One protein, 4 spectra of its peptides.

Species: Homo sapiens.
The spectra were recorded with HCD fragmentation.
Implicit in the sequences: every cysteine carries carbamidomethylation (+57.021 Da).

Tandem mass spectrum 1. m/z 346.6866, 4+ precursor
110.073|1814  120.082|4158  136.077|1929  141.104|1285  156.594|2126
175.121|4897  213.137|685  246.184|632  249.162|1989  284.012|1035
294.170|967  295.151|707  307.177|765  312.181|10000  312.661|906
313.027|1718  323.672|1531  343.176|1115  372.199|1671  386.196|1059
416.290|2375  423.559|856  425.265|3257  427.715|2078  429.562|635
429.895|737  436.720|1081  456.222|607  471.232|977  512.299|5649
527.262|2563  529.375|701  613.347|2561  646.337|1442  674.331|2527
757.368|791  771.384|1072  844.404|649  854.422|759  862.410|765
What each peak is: 110.073: imm(H), 120.082: imm(F), 141.104: a2, 156.594: y2^2, 175.121: y1, 213.137: y3^2, 294.170: y2-H2O, 295.151: y2-NH3, 307.177: y5^2, 312.181: y2, 312.661: b6^2, 343.176: internal ADR, 372.199: y6-NH3^2, 386.196: b7^2, 425.265: y3, 427.715: b8-H2O^2, 429.562: y11^3, 429.895: y11^3 M+1, 436.720: b8^2, 456.222: internal DRPS, 471.232: b9-H2O^2, 512.299: y4, 613.347: y5, 771.384: b7, 854.422: b8-H2O
Peptide: PADRPSFTSIHR
Certainty: 99%
Other candidates: none in contention

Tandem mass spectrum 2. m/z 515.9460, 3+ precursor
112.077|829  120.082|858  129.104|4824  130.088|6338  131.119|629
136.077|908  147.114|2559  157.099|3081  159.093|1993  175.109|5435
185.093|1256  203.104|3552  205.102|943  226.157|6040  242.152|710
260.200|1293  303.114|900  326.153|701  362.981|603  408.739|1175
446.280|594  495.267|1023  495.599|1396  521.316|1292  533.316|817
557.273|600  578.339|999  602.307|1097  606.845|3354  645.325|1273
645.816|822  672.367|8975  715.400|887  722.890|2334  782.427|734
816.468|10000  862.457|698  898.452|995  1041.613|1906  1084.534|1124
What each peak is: 129.104: y1-H2O, 130.088: y1-NH3, 147.114: y1, 159.093: imm(W), 175.109: a2, 185.093: b2-H2O, 203.104: b2, 226.157: internal PK, 260.200: y2, 303.114: internal MGN, 408.739: y7^2, 446.280: y3, 521.316: y9^2, 533.316: y4, 557.273: internal PSVSW, 578.339: y10^2, 606.845: y11^2, 672.367: y12^2, 722.890: y13^2, 816.468: y7, 1041.613: y9
Peptide: TTMGNPKPSVSWIK
Certainty: 99%
Other candidates: none in contention

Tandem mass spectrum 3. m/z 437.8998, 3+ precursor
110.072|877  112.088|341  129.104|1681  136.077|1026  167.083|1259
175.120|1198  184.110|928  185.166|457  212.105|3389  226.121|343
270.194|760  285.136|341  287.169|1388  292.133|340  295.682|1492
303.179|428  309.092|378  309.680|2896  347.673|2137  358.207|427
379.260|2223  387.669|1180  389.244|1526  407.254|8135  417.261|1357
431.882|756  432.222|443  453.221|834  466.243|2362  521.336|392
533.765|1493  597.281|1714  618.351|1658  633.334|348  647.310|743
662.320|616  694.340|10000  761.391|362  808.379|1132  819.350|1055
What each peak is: 110.072: imm(H), 112.088: imm(R-NH3), 136.077: imm(Y), 175.120: y1, 184.110: internal PN-CO, 212.105: internal PN, 270.194: b2, 292.133: internal YQ, 303.179: y2, 309.680: b5^2, 347.673: y5^2, 358.207: b6^2, 379.260: a3, 389.244: b3-H2O, 407.254: b3, 432.222: precursor-NH3^3, 453.221: y7^2, 466.243: y3, 597.281: y4, 618.351: b5, 694.340: y5, 808.379: y6
Peptide: RLHPNPMYQR
Certainty: 99%
Other candidates: none in contention

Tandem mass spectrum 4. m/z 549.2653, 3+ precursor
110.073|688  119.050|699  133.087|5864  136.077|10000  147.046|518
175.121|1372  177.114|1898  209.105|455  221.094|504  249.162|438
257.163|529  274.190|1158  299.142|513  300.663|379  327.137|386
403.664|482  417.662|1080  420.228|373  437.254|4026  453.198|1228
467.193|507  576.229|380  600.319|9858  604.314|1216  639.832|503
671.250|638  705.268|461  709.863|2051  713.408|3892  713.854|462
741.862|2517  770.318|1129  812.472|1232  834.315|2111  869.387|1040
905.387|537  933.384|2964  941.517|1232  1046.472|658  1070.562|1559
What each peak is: 110.073: imm(H), 136.077: imm(Y), 175.121: y1, 209.105: internal AH, 221.094: b2, 257.163: y2-NH3, 274.190: y2, 299.142: internal YY-CO, 300.663: y4^2, 327.137: internal YY, 417.662: b7^2, 420.228: y3-NH3, 437.254: y3, 467.193: b8^2, 576.229: b5, 600.319: y4, 604.314: y9^2, 639.832: y10^2, 705.268: b6, 709.863: y12-CH4SO^2, 713.408: y5, 741.862: y12^2, 770.318: b7-CH4SO, 812.472: y6, 834.315: b7, 869.387: b8-CH4SO, 905.387: a8, 933.384: b8, 941.517: y7, 1046.472: b9, 1070.562: y8
Peptide: YGM[Oxidation]AHEEVIYYVR
Certainty: 99%
Other candidates: none in contention

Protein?
Muscle, skeletal receptor tyrosine-protein kinase (MUSK, O15146).

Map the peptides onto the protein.
TTMGNPKPSVSWIK (143-156), RLHPNPMYQR (547-556), YGMAHEEVIYYVR (804-816), PADRPSFTSIHR (843-854).

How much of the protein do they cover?
49 of 869 residues covered (6%).